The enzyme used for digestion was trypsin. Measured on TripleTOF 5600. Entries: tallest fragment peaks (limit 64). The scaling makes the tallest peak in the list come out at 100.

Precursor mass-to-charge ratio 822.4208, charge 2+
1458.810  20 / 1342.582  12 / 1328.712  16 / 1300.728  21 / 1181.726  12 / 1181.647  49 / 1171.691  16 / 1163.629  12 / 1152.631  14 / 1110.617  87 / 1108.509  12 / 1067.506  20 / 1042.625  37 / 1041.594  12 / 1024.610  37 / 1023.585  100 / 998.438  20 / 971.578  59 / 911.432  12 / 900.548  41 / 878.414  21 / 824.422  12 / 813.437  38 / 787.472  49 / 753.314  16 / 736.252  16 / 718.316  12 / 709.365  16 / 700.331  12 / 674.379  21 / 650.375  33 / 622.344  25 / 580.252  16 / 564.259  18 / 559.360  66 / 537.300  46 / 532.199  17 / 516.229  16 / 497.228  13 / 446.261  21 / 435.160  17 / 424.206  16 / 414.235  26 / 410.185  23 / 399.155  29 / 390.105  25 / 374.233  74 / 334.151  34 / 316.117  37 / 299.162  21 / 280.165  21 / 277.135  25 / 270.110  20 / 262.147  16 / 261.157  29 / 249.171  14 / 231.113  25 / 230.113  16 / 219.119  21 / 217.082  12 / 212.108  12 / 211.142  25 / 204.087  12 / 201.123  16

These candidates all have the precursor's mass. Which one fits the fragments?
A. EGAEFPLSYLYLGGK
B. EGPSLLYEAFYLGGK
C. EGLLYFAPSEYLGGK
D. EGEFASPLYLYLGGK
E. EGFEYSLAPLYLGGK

Pick D, EGEFASPLYLYLGGK. Matches (b and y ions) = 6 for A, 3 for B, 3 for C, 11 for D and 5 for E.

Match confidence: secure, 99%
Assignments: y3 at 261.157 | b3 at 316.117 | y4 at 374.233 | y5 at 537.300 | y6 at 650.375 | b7 at 718.316 | y7 at 813.437 | y9 at 1023.585 | y10 at 1110.617 | y11-H2O at 1163.629 | y11 at 1181.647 | y12 at 1328.712